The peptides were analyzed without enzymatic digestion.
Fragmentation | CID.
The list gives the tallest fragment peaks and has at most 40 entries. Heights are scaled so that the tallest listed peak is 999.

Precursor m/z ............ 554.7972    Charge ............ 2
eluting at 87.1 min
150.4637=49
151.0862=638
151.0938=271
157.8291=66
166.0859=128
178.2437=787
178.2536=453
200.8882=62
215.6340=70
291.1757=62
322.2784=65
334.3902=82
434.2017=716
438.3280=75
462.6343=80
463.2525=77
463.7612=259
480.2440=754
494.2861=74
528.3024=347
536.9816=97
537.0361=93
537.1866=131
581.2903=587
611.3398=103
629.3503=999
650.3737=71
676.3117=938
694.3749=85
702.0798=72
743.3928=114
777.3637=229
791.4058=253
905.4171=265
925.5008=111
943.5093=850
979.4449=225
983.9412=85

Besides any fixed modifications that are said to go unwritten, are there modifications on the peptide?
Negative.

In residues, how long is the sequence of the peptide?
Residue count: 10.

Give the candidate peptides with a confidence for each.
* VSVELTNSLF (confidence 0.99)

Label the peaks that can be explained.
- y_1, 166.0859
- y_4, 480.2440
- b_5, 528.3024
- y_5, 581.2903
- b_6-H2O, 611.3398
- b_6, 629.3503
- y_6, 694.3749
- b_7, 743.3928
- b_9-H2O, 925.5008
- b_9, 943.5093
Apparently also in the isolation window: M(ox)GNPFLTQW, charge 2, m/z 555.26; its peaks: y_3 434.2017, b_6 676.3117, b_7 777.3637, y_6 791.4058, b_8 905.4171